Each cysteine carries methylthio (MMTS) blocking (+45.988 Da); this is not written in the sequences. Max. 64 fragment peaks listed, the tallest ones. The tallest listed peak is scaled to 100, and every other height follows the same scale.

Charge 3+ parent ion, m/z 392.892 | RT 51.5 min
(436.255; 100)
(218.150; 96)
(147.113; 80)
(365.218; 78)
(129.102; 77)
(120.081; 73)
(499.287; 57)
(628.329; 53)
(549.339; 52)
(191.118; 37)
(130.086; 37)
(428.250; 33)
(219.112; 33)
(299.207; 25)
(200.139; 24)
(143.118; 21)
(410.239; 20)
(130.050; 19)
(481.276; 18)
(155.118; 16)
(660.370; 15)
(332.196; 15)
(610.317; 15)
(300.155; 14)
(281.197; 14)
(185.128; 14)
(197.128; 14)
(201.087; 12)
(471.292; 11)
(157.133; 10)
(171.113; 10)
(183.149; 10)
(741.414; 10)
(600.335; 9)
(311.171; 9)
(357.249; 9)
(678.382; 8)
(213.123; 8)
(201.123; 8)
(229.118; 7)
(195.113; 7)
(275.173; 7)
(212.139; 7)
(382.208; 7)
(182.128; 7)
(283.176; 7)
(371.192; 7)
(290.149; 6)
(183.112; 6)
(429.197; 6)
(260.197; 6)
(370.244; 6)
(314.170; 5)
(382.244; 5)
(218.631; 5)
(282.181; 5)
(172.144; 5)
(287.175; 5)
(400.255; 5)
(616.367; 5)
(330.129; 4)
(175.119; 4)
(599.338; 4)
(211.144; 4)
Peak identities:
147.113  y1 +K
218.150  y2 +A
365.218  y3 +F
183.112  y3(2+)
436.255  y4 +A
218.631  y4(2+)
549.339  y5 +L
275.173  y5(2+)
678.382  y6 +E
200.139  b2 +KA
299.207  b3 +V
428.250  b4 +E
499.287  b5 +A
628.329  b6 +E
741.414  b7 +L
129.102  y1-H2O
130.086  y1-NH3
201.123  y2-NH3
660.370  y6-H2O
182.128  b2-H2O
281.197  b3-H2O
282.181  b3-NH3
410.239  b4-H2O
481.276  b5-H2O
610.317  b6-H2O
172.144  a2
400.255  a4
471.292  a5
600.335  a6
143.118  int. AV-CO
157.133  int. LA-CO
171.113  int. AV
185.128  int. LA
191.118  int. AF-CO
201.087  int. EA
219.112  int. AF
229.118  int. VE
290.149  int. AFA
300.155  int. AVE
314.170  int. AEL
330.129  int. EAE
332.196  int. LAF
371.192  int. AVEA
429.197  int. VEAE
120.081  immonium F
Proposed sequence: KAVEAELAFAK (confidence 99%)
Calculated monoisotopic mass: 1175.6550 Da
Share of listed intensity explained: 88%
Cleavages seen: 9 of 10
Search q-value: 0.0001

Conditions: The sample was taken from Marchantia polymorpha. Digest: trypsin. Spectra were recorded on Orbitrap Exploris 480 using HCD fragmentation.